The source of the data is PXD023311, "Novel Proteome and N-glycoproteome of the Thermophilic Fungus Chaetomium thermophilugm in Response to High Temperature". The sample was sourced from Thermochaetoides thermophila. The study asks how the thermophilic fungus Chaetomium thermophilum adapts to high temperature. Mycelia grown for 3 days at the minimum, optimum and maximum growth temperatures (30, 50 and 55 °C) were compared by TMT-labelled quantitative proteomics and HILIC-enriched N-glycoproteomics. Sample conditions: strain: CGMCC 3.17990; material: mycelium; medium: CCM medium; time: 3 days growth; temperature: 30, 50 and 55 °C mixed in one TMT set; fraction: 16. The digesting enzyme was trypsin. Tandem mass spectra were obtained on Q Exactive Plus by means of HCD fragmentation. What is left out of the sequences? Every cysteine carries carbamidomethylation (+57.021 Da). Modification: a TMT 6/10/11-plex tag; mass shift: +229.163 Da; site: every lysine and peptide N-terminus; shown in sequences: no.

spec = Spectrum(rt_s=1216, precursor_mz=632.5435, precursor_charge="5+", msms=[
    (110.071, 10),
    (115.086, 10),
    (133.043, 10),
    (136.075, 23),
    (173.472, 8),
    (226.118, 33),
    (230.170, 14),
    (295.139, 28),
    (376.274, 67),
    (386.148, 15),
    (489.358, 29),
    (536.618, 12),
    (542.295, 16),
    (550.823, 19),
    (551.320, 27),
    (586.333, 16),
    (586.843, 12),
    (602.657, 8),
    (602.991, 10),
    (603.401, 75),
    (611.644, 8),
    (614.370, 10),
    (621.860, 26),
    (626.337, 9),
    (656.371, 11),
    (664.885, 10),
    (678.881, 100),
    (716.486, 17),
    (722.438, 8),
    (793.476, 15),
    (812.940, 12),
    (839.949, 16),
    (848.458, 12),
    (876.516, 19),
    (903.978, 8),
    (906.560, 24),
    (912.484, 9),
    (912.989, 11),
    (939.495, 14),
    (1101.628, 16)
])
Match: HEIIALHGAANPNGAQAYPQCINIK
ID confidence: 99%
PTMs: only the fixed ones
Theoretical neutral mass: 3157.6861 Da
Error: -1.6 ppm
Backbone bonds with an ion: 15 of 24
Protein: lytic cellulose monooxygenase (C4-dehydrogenating) (CTHT_0025030, G0S5P8)
Location: 178-202
Taxon: Chaetomium thermophilum
Order not fixed by the main ion series: H1-I4, H7-G8, P12-G14, A17-Y18, P19-Q20
Peak assignments: immonium H 110.071; immonium C(cam) 133.043; immonium Y 136.075; int PQ 226.118; intact tag 230.170; y1 376.274; int PQC 386.148; y2 489.358; b14(3+) 542.295; b8(2+) 550.823; y7(2+) 551.320; y3 603.401; b10(2+) 621.860; b11(2+) 678.881; y4 716.486; b4 722.438; b5 793.476; b14(2+) 812.940; b15-NH3(2+) 839.949; b15(2+) 848.458; y5 876.516; b16-NH3(2+) 903.978; b6 906.560; b16(2+) 912.484; b16(2+) M+1 912.989; b17-NH3(2+) 939.495; y7 1101.628